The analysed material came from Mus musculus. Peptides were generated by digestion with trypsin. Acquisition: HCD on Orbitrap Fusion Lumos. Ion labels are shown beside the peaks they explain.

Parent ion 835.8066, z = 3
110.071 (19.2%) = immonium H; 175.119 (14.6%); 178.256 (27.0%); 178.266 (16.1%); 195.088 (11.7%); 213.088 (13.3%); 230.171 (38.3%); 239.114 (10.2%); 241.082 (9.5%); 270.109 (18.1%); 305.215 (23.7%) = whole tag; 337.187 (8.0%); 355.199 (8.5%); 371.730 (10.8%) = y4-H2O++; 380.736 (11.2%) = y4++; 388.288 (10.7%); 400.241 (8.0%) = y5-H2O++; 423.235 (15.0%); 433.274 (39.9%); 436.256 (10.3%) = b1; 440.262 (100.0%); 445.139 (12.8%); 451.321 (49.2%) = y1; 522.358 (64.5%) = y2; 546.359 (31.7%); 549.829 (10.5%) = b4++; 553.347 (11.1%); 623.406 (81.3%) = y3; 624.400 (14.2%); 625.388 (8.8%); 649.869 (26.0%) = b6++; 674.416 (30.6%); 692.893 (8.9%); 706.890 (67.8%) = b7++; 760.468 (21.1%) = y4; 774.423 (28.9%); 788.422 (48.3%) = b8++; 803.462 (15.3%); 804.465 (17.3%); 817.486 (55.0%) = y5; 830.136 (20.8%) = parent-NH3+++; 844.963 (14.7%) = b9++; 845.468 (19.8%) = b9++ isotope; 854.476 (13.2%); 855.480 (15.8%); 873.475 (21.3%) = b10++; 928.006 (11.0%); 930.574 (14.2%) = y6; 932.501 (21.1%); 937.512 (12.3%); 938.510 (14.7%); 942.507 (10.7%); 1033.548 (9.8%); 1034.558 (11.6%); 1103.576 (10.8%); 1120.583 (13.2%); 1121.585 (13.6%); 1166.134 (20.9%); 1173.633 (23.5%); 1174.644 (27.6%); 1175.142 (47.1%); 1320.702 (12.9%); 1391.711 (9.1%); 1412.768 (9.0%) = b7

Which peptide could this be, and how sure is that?
[TMTpro]-MK[TMTpro]ETAENYLGHTAK[TMTpro] (firm, 99%)
Likely interfering peptide: [TMTpro]-QLQEETSPDGIM[Oxidation]TEALPPAR [z=3] - y1 175.119, y4 440.262, b2 546.359, y5 553.347, b3 674.416, b4 803.462, y8 854.476, b5 932.501, b6 1033.548, b7 1120.583